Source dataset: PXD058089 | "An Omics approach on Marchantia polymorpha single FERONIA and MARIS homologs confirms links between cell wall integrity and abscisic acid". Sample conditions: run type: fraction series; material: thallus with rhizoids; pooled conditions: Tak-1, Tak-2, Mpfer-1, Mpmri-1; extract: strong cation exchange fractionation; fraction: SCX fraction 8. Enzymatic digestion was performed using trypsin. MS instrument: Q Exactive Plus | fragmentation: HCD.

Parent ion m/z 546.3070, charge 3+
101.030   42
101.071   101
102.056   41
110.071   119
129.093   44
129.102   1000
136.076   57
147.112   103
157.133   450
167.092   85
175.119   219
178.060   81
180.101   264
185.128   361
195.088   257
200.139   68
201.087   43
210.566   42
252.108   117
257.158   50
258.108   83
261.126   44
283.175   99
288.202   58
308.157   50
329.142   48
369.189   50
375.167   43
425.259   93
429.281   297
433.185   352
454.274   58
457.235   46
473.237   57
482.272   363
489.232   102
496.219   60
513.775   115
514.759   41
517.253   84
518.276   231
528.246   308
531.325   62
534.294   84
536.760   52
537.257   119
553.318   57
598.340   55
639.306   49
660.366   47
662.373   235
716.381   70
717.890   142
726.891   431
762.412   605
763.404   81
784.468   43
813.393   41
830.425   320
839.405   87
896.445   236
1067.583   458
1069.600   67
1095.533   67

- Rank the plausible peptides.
  IAQ[Deamidated]GAKPGEGGQLPGKK (0.99)

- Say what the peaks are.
  y1 147.11, y4 429.28, y8 784.47, y11 1067.58, y11^2+ 534.29, y12^2+ 598.34, y14^2+ 662.37, y15^2+ 726.89, y16^2+ 762.41, b2 185.13, b12 1095.53, y1-H2O 129.10, y15-H2O^2+ 717.89, a2 157.13, int GAK 257.16, int AQ[Deamidated]G 258.11, int KPG 283.18, int AQ[Deamidated]GA 329.14, imm Q 101.07, imm E 102.06

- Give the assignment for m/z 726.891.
  It is y15^2+ at m/z 726.891: the last 15 residues (QGAKPGEGGQLPGKK), charge 2+.

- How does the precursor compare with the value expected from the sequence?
  Theoretical m/z 546.3054; mass error +2.9 ppm.